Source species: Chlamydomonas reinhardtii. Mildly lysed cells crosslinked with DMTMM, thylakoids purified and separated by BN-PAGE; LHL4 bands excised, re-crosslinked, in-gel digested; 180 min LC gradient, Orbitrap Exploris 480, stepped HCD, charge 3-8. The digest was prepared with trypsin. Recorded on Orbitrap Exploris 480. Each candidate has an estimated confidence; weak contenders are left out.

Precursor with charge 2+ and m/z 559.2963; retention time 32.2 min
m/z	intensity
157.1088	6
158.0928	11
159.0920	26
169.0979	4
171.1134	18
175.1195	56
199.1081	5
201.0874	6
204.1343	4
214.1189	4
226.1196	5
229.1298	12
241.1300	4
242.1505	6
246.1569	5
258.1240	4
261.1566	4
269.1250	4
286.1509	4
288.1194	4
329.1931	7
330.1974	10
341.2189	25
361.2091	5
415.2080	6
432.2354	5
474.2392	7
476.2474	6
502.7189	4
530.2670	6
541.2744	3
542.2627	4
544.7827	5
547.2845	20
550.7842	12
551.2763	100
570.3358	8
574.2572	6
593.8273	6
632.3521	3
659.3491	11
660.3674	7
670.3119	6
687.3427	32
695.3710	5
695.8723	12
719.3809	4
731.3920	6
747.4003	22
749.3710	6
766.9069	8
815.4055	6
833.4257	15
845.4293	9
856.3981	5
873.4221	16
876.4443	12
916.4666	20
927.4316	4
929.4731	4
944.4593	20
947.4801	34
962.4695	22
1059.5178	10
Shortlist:
1) AVAESLAATER (confidence 0.99)
Modified residues: none
Elemental formula: C46H80N14O18
Calculated monoisotopic mass: 1116.5775 Da
Mass error: +0.5 ppm
Intensity explained: 32%
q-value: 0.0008
From protein: Uncharacterized protein (CHLRE_06g278255v5, A0A2K3DPC8)
Residues: 399-409
Taxon: Chlamydomonas reinhardtii
Order not fixed by the main ion series: A1-V2, A8-E10
Peak identities:
ion	m/z
y1	175.12
y9	947.48
y7	747.40
y5	547.28
b2	171.11
p-NH3^2	550.78
y8	876.44
y1-NH3	158.09
y9^2	474.24
y6	660.37
y1-H2O	157.11
y4	476.25
b3	242.15
b8-H2O	695.37
y9-H2O	929.47
y2-H2O	286.15
int. AES	288.12
Likely co-fragmented peptide: RENSSLWAR, charge 2, m/z 559.79; its peaks: y2 246.16, y3 432.24, b5 574.26, y5 632.35, b6 687.34, y6 719.38, y7 833.43, b7 873.42, b8 944.46, y8 962.47